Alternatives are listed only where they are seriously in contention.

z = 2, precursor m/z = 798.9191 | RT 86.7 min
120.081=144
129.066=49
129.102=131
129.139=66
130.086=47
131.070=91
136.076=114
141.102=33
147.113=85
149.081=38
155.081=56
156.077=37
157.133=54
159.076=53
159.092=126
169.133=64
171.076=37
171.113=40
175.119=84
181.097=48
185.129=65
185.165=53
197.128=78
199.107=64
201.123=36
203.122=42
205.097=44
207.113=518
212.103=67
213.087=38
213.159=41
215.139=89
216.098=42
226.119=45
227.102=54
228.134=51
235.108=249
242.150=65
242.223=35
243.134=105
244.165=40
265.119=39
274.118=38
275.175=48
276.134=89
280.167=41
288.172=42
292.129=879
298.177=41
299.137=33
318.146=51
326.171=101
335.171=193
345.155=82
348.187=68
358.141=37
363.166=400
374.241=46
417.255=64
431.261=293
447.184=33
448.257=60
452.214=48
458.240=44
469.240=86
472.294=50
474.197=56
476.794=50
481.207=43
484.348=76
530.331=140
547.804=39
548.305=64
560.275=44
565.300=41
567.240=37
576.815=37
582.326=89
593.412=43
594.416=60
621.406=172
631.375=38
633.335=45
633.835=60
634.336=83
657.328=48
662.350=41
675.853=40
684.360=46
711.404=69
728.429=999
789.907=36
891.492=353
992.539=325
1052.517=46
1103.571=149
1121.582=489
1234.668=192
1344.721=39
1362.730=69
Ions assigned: 147.11 y1+, 374.24 y3+, 431.26 y4+, 530.33 y5+, 631.38 y6+, 728.43 y7+, 891.49 y8+, 992.54 y9+, 1121.58 y10+, 1234.67 y11+, 1362.73 y13+, 235.11 b2+, 292.13 b3+, 363.17 b4+, 129.10 y1-H2O+, 130.09 y1-NH3+, 711.40 y7-NH3+, 1103.57 y10-H2O+, 1344.72 y13-H2O+, 274.12 b3-H2O+, 345.16 b4-H2O+, 458.24 b5-H2O+, 207.11 a2+, 335.17 a4+, 789.91 p-H2O++, 129.07 internal GA, 157.13 internal AI-CO, 171.11 internal PT-CO, 181.10 internal PT-H2O, 185.13 internal AI, 199.11 internal PT, 201.12 internal TV, 205.10 internal FG, 215.14 internal IE-CO, 228.13 internal NL, 242.15 internal GAI, 243.13 internal IE, 265.12 internal TY, 276.13 internal FGA, 280.17 internal PTV-H2O, 298.18 internal PTV, 469.24 internal PTVGN, 582.33 internal PTVGNL, 120.08 F immonium, 136.08 Y immonium
Likeliest peptide: SFGAIETYPTVGNLK
Confidence: 99%
Modifications: none
Calculated mass: 1595.8195 Da
Mass error: +2.6 ppm
Intensity explained: 71%
Cleavages seen: 12 of 14
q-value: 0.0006

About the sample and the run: Derived from Marchantia polymorpha. Proteins were cut into peptides with trypsin. The peptide ions were fragmented by HCD; the mass spectrometer was Orbitrap Exploris 480.